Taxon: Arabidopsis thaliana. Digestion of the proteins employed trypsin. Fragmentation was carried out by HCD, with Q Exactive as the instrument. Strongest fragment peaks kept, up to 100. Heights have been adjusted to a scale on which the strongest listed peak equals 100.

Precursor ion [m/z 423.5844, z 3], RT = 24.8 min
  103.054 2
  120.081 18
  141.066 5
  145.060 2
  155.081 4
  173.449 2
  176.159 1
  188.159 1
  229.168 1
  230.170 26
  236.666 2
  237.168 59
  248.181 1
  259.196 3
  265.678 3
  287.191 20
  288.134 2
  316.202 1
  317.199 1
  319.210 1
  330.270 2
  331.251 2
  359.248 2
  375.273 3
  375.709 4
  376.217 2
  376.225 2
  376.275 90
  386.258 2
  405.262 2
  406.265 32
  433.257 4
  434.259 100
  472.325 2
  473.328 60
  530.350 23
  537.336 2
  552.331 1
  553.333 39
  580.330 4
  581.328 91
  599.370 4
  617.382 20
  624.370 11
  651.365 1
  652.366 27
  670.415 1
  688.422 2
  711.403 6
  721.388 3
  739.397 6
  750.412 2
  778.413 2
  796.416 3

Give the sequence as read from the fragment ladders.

The 3+ precursor ion, m/z 423.5844, has neutral mass 1267.731 Da.

y ions, from the C-terminus, starting at water plus a proton (19.018):
y1 376.275: +357.257 = K(+229.16)
y2 473.328: +97.053 = P
y3 530.350: +57.022 = G
y4 617.382: +87.032 = S
y5 688.422: +71.040 = A
Step from the last y ion to MH+: 580.32 = a gap of unknown composition

b ions in order from the N-terminus, measured from a proton (1.007):
b1 287.191: +286.184 = G with the terminal +229.16
b2 434.259: +147.068 = F
b3 581.328: +147.069 = F
b4 652.366: +71.038 = A
b5 739.397: +87.031 = S
b6 796.416: +57.019 = G
End of the b ladder to MH+ - H2O: 454.31 = possibly K(+229.16) + P

matched_peptide = [+229.1629]-GFFASGPK[+229.1629]; calculated_mass = 1267.733 Da.

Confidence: very strong, 99%
Labelled peaks:
m/z 376.275: y1
m/z 473.328: y2
m/z 237.168: y2(2+)
m/z 530.350: y3
m/z 265.678: y3(2+)
m/z 617.382: y4
m/z 688.422: y5
m/z 287.191: b1
m/z 434.259: b2
m/z 581.328: b3
m/z 652.366: b4
m/z 739.397: b5
m/z 796.416: b6
m/z 359.248: y1-NH3
m/z 599.370: y4-H2O
m/z 721.388: b5-H2O
m/z 778.413: b6-H2O
m/z 259.196: a1
m/z 406.265: a2
m/z 553.333: a3
m/z 624.370: a4
m/z 711.403: a5
m/z 145.060: int. SG
m/z 155.081: int. GP
m/z 120.081: imm. F
m/z 230.170: cleaved tag